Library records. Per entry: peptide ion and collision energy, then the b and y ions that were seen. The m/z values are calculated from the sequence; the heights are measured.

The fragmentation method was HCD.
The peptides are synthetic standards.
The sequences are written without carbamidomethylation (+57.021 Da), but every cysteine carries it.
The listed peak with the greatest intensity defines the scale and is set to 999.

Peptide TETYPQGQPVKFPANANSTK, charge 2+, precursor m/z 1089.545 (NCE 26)
m/z 248.160 intensiteit 20 y2; m/z 332.145 intensiteit 70 b3;
m/z 335.193 intensiteit 30 y3; m/z 449.235 intensiteit 30 y4;
m/z 520.273 intensiteit 30 y5; m/z 634.315 intensiteit 40 y6;
m/z 802.405 intensiteit 380 y8; m/z 842.444 intensiteit 999 y16 2+;
m/z 905.400 intensiteit 230 b8; m/z 923.976 intensiteit 180 y17 2+;
m/z 949.474 intensiteit 230 y9; m/z 965.968 intensiteit 80 b18 2+;
m/z 974.500 intensiteit 360 y18 2+; m/z 1016.492 intensiteit 30 b19 2+;
m/z 1077.569 intensiteit 110 y10; m/z 1101.521 intensiteit 60 b10;
m/z 1229.616 intensiteit 70 b11; m/z 1273.690 intensiteit 420 y12;
m/z 1376.684 intensiteit 130 b12; m/z 1458.770 intensiteit 40 y14;
m/z 1683.881 intensiteit 70 y16

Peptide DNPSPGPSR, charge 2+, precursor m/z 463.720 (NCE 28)
m/z 175.119 intensiteit 70 y1; m/z 230.077 intensiteit 280 b2;
m/z 257.143 intensiteit 290 y5 2+; m/z 300.659 intensiteit 30 y6 2+;
m/z 327.130 intensiteit 30 b3; m/z 349.185 intensiteit 799 y7 2+;
m/z 359.204 intensiteit 30 y3; m/z 414.162 intensiteit 70 b4;
m/z 416.225 intensiteit 60 y4; m/z 513.278 intensiteit 999 y5;
m/z 600.310 intensiteit 180 y6; m/z 697.363 intensiteit 599 y7

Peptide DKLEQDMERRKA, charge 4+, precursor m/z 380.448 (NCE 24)
m/z 177.456 intensiteit 40 y4 3+; m/z 243.632 intensiteit 40 b4 2+;
m/z 244.129 intensiteit 110 b2; m/z 264.150 intensiteit 60 y6 3+;
m/z 265.680 intensiteit 40 y4 2+; m/z 302.492 intensiteit 20 y7 3+;
m/z 307.661 intensiteit 20 b5 2+; m/z 330.201 intensiteit 80 y5 2+;
m/z 345.178 intensiteit 40 y8 3+; m/z 357.213 intensiteit 90 b3;
m/z 382.513 intensiteit 40 b9 3+; m/z 395.721 intensiteit 350 y6 2+;
m/z 425.887 intensiteit 70 y10 3+; m/z 453.235 intensiteit 999 y7 2+;
m/z 468.586 intensiteit 90 y11 3+; m/z 477.245 intensiteit 10 b11 3+;
m/z 486.256 intensiteit 120 b4; m/z 517.264 intensiteit 380 y8 2+;
m/z 581.785 intensiteit 50 y9 2+; m/z 729.341 intensiteit 10 b6

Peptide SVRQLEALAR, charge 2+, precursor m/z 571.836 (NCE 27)
m/z 175.119 intensiteit 999 y1; m/z 187.108 intensiteit 70 b2;
m/z 246.156 intensiteit 70 y2; m/z 343.209 intensiteit 430 b3;
m/z 392.719 intensiteit 90 b7 2+; m/z 430.277 intensiteit 949 y4;
m/z 449.261 intensiteit 80 b8 2+; m/z 478.785 intensiteit 110 y8 2+;
m/z 484.780 intensiteit 60 b9 2+; m/z 559.320 intensiteit 220 y5;
m/z 584.352 intensiteit 70 b5; m/z 672.404 intensiteit 280 y6;
m/z 713.394 intensiteit 859 b6; m/z 784.431 intensiteit 300 b7;
m/z 800.462 intensiteit 629 y7; m/z 897.515 intensiteit 450 b8;
m/z 968.552 intensiteit 839 b9

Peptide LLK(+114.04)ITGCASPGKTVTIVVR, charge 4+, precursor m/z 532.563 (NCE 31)
m/z 175.119 intensiteit 110 y1; m/z 227.175 intensiteit 190 b2;
m/z 274.187 intensiteit 80 y2; m/z 357.229 intensiteit 140 y10 3+;
m/z 373.256 intensiteit 260 y3; m/z 458.303 intensiteit 40 y8 2+;
m/z 469.313 intensiteit 140 b3; m/z 486.340 intensiteit 160 y4;
m/z 486.814 intensiteit 60 y9 2+; m/z 514.289 intensiteit 80 b14 3+;
m/z 535.340 intensiteit 999 y10 2+; m/z 578.856 intensiteit 440 y11 2+;
m/z 582.397 intensiteit 70 b4; m/z 587.388 intensiteit 380 y5;
m/z 614.375 intensiteit 190 y12 2+; m/z 634.359 intensiteit 230 y17 3+;
m/z 672.054 intensiteit 100 y18 3+; m/z 686.456 intensiteit 140 y6;
m/z 694.390 intensiteit 100 y13 2+; m/z 721.395 intensiteit 60 b13 2+;
m/z 722.901 intensiteit 230 y14 2+; m/z 773.424 intensiteit 350 y15 2+;
m/z 787.504 intensiteit 240 y7; m/z 829.967 intensiteit 120 y16 2+;
m/z 900.497 intensiteit 40 b7; m/z 971.534 intensiteit 50 b8;
m/z 972.620 intensiteit 90 y9; m/z 1058.566 intensiteit 40 b9;
m/z 1069.673 intensiteit 60 y10

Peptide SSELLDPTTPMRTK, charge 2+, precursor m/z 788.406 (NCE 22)
m/z 248.160 intensiteit 30 y2; m/z 304.114 intensiteit 130 b3;
m/z 417.198 intensiteit 210 b4; m/z 466.255 intensiteit 50 y8 2+;
m/z 530.282 intensiteit 140 b5; m/z 580.311 intensiteit 30 y10 2+;
m/z 632.355 intensiteit 150 y5; m/z 636.853 intensiteit 90 y11 2+;
m/z 645.309 intensiteit 370 b6; m/z 701.374 intensiteit 80 y12 2+;
m/z 733.403 intensiteit 30 y6; m/z 744.890 intensiteit 30 y13 2+;
m/z 834.450 intensiteit 20 y7; m/z 843.409 intensiteit 20 b8;
m/z 931.503 intensiteit 999 y8; m/z 944.457 intensiteit 50 b9;
m/z 1046.530 intensiteit 350 y9; m/z 1159.614 intensiteit 100 y10;
m/z 1328.651 intensiteit 20 b12; m/z 1429.699 intensiteit 20 b13